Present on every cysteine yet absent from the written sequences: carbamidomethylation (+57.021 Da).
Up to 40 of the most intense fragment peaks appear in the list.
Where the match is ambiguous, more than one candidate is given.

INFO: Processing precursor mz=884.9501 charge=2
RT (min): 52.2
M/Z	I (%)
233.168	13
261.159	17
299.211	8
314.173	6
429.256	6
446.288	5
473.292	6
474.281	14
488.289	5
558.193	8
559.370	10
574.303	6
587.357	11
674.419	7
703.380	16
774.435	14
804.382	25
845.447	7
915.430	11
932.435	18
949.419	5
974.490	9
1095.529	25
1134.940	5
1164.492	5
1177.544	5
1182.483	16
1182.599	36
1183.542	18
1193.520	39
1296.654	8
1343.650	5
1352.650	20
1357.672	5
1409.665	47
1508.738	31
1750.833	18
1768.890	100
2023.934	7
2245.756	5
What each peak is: 473.292: y4, 804.382: y7 +TDD, 932.435: y8 +Q, 1352.650: y12, 1409.665: y13 +G, 1508.738: y14 +V, 261.159: b2 +LF, 587.357: b6, 915.430: y8-NH3, 233.168: a2, 1768.890: precursor
Interpretation: LFVGGISYQTDDQGLR
Conf.: 90%
Molecular formula: C78H121N21O26
Monoisotopic mass: 1767.8792 Da
Explained intensity: 48%
Cleavages seen: 7 of 15
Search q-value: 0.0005
Neutral mass: 1767.886 Da

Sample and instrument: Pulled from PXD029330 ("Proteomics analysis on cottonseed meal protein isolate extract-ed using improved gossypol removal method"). Sampled organism(s): Gossypium hirsutum. Sample details: material: cottonseed meal protein isolate; treatment: gossypol removal (phosphoric acid in ethanol). Protease for the digest: trypsin. Acquired on TripleTOF 6600.